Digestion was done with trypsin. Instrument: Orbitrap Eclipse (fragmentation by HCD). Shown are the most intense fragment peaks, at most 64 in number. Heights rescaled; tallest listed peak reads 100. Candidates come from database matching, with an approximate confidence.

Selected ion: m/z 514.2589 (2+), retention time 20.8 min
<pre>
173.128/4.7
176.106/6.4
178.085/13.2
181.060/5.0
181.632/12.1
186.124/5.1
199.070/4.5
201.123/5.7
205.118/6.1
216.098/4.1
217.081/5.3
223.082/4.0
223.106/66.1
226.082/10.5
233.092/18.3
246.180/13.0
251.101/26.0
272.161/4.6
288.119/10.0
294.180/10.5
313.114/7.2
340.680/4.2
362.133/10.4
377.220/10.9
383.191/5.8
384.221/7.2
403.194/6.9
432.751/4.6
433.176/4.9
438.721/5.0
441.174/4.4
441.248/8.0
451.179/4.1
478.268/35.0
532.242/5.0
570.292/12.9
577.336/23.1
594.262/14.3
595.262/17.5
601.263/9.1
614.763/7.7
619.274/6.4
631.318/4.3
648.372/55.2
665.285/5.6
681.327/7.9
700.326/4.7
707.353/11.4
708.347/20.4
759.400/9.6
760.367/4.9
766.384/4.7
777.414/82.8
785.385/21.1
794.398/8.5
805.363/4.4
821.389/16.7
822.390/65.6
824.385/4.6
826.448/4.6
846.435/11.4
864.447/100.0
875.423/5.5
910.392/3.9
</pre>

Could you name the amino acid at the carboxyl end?
Lysine, K.

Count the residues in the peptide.
Peptide length = 9 residues.

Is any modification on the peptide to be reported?
Modifications to report: none.

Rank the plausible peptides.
{"YSEAVTMVK": "very high, 99%"}

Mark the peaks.
173.128  int. VT-CO
199.070  int. SE-H2O
201.123  int. VT
217.081  int. SE
223.106  a2
233.092  b2-H2O
246.180  y2
251.101  b2
272.161  int. AVT
288.119  int. SEA
362.133  b3-H2O
377.220  y3
451.179  b4
478.268  y4
532.242  b5-H2O
577.336  y5
648.372  y6
759.400  y7-H2O
777.414  y7
846.435  y8-H2O
864.447  y8

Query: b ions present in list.
b2 and b4.

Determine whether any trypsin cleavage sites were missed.
Zero missed sites.

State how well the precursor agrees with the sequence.
Referenced to the computed m/z of 514.2601, the error is -2.3 ppm.